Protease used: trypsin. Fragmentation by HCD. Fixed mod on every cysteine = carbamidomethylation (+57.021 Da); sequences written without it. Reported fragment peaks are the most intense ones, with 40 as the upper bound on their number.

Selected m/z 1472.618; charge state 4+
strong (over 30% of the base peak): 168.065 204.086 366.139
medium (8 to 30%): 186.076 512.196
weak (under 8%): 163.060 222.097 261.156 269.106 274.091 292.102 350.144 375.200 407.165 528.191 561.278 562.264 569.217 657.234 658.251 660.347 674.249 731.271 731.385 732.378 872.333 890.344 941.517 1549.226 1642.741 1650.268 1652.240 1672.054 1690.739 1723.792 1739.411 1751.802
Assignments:
y3: 261.16
y4: 375.20
y5: 561.28
y6: 660.35
y7: 731.39
y9: 941.52
b2: 269.11
b7: 890.34
b7-H2O: 872.33
HexNAc-2H2O oxonium: 168.07
HexNAc-H2O oxonium: 186.08
HexNAc oxonium: 204.09
NeuAc-H2O oxonium: 274.09
NeuAc oxonium: 292.10
HexHexNAc oxonium: 366.14
HexHexNAcFuc oxonium: 512.20
Hex2HexNAc oxonium: 528.19
HexHexNAcNeuAc oxonium: 657.23
Y1^2+: 1650.27
Y2^2+: 1751.80
ID: MHYDQSQPPYYN[Glycan:HexNAc6Hex7Fuc1NeuAc1]VTAM[Oxidation]NVPIAVWNGGK at M+1
Confidence in the match: 0.90
Not ruled out: none
Backbone bonds with an ion: 8 of 26; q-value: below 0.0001; Neutral mass: 5886.443 Da (M+1 peak)